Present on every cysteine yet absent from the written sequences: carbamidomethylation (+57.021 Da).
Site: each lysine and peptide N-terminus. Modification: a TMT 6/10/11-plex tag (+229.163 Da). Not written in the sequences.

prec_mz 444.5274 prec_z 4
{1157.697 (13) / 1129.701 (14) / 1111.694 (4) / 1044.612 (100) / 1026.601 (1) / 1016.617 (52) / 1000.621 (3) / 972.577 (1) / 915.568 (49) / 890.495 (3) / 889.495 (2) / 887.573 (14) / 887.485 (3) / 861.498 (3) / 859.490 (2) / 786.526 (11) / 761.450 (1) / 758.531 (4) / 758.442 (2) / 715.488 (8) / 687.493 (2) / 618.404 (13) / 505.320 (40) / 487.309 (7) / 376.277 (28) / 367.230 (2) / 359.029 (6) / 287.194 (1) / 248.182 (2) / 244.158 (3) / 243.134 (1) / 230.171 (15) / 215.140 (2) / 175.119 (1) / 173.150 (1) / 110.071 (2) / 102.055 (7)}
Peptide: GAKAEEILEK
Estimated confidence: 0.99
Other possibilities: -
Elemental formula: C71[13C]12H142N15[15N]3O23 | Monoisotopic mass: 1774.0809 Da | Precursor error: -0.2 ppm | Bond coverage: 8 of 9 | Source protein: Large ribosomal subunit protein uL5 (RPL11, P62913) | Neutral mass: 1774.080 Da | Residues the ladder does not order: A2-K3
Assigned peaks: 102.055: immonium E, 215.140: internal EI-CO, 230.171: whole tag, 243.134: internal EI, 244.158: y2-H2O^2, 287.194: b1, 376.277: y1, 487.309: y2-H2O, 505.320: y2, 618.404: y3, 687.493: a3, 715.488: b3, 758.531: a4, 786.526: b4, 887.573: a5, 915.568: b5, 1016.617: a6, 1026.601: b6-H2O, 1044.612: b6, 1129.701: a7, 1157.697: b7

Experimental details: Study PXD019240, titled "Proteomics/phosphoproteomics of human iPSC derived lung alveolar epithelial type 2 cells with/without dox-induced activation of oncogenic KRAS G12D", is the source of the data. Source species: Homo sapiens. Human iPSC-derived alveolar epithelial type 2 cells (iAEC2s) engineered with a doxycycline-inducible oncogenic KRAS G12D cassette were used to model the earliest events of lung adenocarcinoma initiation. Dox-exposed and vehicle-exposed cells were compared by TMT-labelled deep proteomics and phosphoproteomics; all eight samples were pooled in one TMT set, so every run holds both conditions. Conditions of this sample: strain: iPSC line with NKX2-1 GFP and SFTPC tdTomato reporters; material: iPSC-derived alveolar epithelial type 2 cells; genotype: doxycycline-inducible KRAS G12D in AAVS1; extract: whole proteome; tmt mix: doxycycline vs vehicle. Digestion enzyme: trypsin. What were the spectra measured on? Q Exactive HF-X. These are deconvoluted peaks, so an ion of higher charge, the precursor included, can appear at its 1+ m/z.